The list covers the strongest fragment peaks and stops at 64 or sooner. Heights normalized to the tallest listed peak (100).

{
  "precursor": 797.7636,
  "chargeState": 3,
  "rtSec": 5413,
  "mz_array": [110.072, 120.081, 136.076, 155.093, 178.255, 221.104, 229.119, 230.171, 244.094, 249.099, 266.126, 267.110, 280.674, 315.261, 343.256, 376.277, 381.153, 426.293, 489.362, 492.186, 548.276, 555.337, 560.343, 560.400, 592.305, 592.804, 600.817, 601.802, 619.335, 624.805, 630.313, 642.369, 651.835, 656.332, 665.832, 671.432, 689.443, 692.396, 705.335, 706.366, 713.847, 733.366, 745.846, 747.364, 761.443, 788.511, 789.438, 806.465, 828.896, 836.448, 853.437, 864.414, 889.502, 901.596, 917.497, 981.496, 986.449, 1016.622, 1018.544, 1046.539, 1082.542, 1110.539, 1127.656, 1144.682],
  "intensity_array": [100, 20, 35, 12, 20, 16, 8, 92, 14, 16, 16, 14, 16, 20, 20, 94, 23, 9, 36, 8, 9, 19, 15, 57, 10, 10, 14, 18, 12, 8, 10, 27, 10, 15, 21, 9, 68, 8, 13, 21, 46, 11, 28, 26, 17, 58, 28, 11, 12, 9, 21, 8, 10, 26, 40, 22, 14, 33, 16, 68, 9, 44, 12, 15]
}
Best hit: [TMT6plex]-LM[Oxidation]ESFQEHQDIVEAIK[TMT6plex]
Estimated confidence: 0.99
PTMs: a TMT 6/10/11-plex tag on the N-terminus, oxidation on M2 and a TMT 6/10/11-plex tag on K16; Formula: C100[13C]8H173N23[15N]2O33S; Theoretical neutral mass: 2390.2557 Da; Error: +5.5 ppm; Explained intensity: 71%; Bond coverage: 14 of 15; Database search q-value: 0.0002; Source protein: Transcriptional regulator, GntR family (Dhaf_2044, B8FRU3); Protein positions: 177-192; Measured neutral mass: 2390.269 Da
Peak assignments: 110.072 H immonium, 376.277 y1, 230.171 cleaved tag, 689.443 y4, 1046.539 b7-CH4SO, 788.511 y5, 560.400 y3, 1110.539 b7, 917.497 b6-CH4SO, 489.362 y2, 1016.622 y7, 745.846 b10++, 789.438 b5-CH4SO, 642.369 b4-CH4SO, 901.596 y6, 381.153 internal HQD, 981.496 b6, 706.366 b4, 853.437 b5, 120.081 F immonium, 343.256 b1, 315.261 a1, 555.337 b3-CH4SO, 249.099 internal EH-H2O, 266.126 internal HQ, 1144.682 y8, 244.094 internal QD, 267.110 internal EH, 619.335 b3, 1127.656 y8-NH3, 1082.542 a7, 426.293 b2-CH4SO, 671.432 y4-H2O, 229.119 internal DI

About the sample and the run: Sampled organism(s): Desulfitobacterium hafniense DCB-2. Recorded for this sample: strain: DCB-2; material: cells; extract: OFF-Gel peptide fraction; fraction: 02. The protease here was trypsin. Instrument: Orbitrap Fusion Lumos; fragmentation: HCD.